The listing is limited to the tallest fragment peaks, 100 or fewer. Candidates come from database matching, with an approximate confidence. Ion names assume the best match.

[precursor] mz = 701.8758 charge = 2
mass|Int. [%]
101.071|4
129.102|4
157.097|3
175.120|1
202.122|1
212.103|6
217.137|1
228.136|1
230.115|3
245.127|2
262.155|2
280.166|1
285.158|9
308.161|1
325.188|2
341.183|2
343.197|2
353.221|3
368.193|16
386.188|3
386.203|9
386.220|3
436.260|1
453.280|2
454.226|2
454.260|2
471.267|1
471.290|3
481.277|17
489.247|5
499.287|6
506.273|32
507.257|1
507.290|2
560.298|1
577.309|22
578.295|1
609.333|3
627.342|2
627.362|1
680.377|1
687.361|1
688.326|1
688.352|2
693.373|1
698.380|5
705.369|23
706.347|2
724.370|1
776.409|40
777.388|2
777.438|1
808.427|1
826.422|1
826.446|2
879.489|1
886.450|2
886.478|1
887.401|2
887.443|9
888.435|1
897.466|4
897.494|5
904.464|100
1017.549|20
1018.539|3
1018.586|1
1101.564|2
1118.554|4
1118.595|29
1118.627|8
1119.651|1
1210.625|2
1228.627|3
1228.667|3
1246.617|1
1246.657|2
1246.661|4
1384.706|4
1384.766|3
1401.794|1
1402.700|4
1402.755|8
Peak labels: 175.12 -> y1 +R, 262.16 -> y2 +S, 506.27 -> y4 +PF, 577.31 -> y5 +A, 705.37 -> y6 +Q, 776.41 -> y7 +A, 904.46 -> y8 +Q, 1017.55 -> y9 +I, 1118.60 -> y10 +T, 1246.66 -> y11 +Q, 157.10 -> b2 +GV, 285.16 -> b3 +Q, 386.20 -> b4 +T, 499.29 -> b5 +I, 627.34 -> b6 +Q, 698.38 -> b7 +A, 826.45 -> b8 +Q, 897.47 -> b9 +A, 1228.63 -> b12 +PFS, 245.13 -> y2-NH3, 489.25 -> y4-NH3, 687.36 -> y6-H2O, 688.35 -> y6-NH3, 886.45 -> y8-H2O, 887.44 -> y8-NH3, 1101.56 -> y10-NH3, 368.19 -> b4-H2O, 481.28 -> b5-H2O, 609.33 -> b6-H2O, 680.38 -> b7-H2O, 808.43 -> b8-H2O, 1210.63 -> b12-H2O, 129.10 -> a2, 471.29 -> a5, 693.37 -> parent-NH3++, 212.10 -> int QT-H2O, 228.14 -> int VQ, 230.12 -> int QT, 325.19 -> int QTI-H2O, 343.20 -> int QTI, 101.07 -> immonium Q
Shortlist: {"GVQTIQAQAPFSR": 0.99}
Elemental formula: C61H99N19O19 | Calculated mass: 1401.7365 Da | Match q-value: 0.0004 | Neutral mass: 1401.737 Da | Order not shown by the fragments: G1-V2, P10-F11

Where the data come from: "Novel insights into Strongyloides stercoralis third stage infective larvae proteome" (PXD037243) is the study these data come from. The sample derives from Strongyloides stercoralis. Sample details: material: infective third-stage larvae (iL3); time: 3 days agar plate culture; extract: RapiGest SF in TEAB lysate, tryptic digest. Digestion protease: trypsin. MS/MS acquired on TripleTOF 5600.